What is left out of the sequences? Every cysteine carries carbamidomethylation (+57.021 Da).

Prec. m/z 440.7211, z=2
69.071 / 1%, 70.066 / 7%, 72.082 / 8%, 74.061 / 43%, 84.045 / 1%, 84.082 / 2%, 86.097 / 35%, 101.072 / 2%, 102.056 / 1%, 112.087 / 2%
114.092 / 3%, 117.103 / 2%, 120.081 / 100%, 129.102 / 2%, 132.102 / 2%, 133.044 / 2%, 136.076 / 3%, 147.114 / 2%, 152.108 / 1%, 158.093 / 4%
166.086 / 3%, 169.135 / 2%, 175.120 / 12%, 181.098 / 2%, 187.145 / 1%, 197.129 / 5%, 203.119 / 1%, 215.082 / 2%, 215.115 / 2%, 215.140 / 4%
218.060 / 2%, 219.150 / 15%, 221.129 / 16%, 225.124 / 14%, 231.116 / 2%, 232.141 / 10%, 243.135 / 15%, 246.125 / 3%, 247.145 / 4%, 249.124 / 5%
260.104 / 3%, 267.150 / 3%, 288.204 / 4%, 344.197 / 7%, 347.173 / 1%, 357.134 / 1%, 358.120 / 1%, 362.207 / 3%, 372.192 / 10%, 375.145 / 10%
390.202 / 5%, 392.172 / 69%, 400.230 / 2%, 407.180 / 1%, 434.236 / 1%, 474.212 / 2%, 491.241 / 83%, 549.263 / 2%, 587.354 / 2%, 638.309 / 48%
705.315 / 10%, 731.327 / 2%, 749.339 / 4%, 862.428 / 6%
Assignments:
72.08 immonium V
86.10 immonium L/I
112.09 immonium R-NH3
120.08 immonium F
133.04 immonium C(cam)
158.09 y1-NH3+
175.12 y1+
215.12 y2-NH3+
215.14 a2+
218.06 int(CG)
219.15 int(FV-CO)
225.12 b2-H2O+
232.14 y2+
243.14 b2+
246.13 y4++
247.15 int(FV)
362.21 a3+
372.19 b3-H2O+
375.15 y3-NH3+
390.20 b3+
392.17 y3+
474.21 y4-NH3+
491.24 y4+
638.31 y5+
749.34 y6-H2O+
Possible peptides: {"IT[Formyl]FVCGR": "50%", "[Formyl]-ITFVCGR": "40%"}
The doubt is over which residue is modified.
Source protein: Biotin carboxylase (SMACR_09567, A0A8S8ZG96)
Protein's organism: Sordaria macrospora
Measured neutral mass: 879.428 Da

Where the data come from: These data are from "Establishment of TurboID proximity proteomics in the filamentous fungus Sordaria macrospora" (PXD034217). The specimen is from Sordaria macrospora. Sample details: material: mycelium; medium: Sordaria Westergaard's medium with 50 nM biotin and 40 mg/L arginine; time: 4 days growth; treatment: biotin boost 10 µM, 30 min; extract: biotin affinity purification (Strep-Tactin). The sample was digested using trypsin. Data were collected on Q Exactive HF. The peak lists were processed by MaxQuant, which moves fragments of known charge to their 1+ m/z.